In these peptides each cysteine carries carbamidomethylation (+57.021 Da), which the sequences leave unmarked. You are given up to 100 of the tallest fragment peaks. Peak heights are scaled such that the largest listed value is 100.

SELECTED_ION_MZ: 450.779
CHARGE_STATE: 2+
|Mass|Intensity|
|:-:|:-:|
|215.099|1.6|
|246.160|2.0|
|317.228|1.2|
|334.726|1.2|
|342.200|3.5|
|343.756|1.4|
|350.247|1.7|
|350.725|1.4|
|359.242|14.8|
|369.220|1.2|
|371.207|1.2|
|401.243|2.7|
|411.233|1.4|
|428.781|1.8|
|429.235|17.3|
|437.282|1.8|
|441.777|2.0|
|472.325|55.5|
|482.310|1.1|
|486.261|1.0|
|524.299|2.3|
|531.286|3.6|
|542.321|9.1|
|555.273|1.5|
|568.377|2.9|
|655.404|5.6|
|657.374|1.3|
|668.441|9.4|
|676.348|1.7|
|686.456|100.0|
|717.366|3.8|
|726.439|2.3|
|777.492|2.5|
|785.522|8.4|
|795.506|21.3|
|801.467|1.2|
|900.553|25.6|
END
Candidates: {"DVK(hib)LLAR": "90%"}
Elemental formula: C40H73N11O12 | Intensity explained: 78% | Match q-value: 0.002 | Neutral mass: 899.543 Da | Stretches of unproven order: none
Labelled peaks: 686.456: y5; 472.325: y4; 900.553: parent; 429.235: b3; 359.242: y3; 542.321: b4; 785.522: y6; 655.404: b5; 401.243: a3; 726.439: b6; 524.299: b4-H2O; 441.777: parent-H2O++; 246.160: y2; 215.099: b2

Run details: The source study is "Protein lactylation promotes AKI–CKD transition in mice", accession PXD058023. Sample organism: Mus musculus. Conditions of this sample: material: kidney. The proteins had been digested by trypsin. The mass spectrometer was timsTOF Pro. Multiply charged fragments may be listed at their singly charged m/z, since the data were charge-deconvoluted.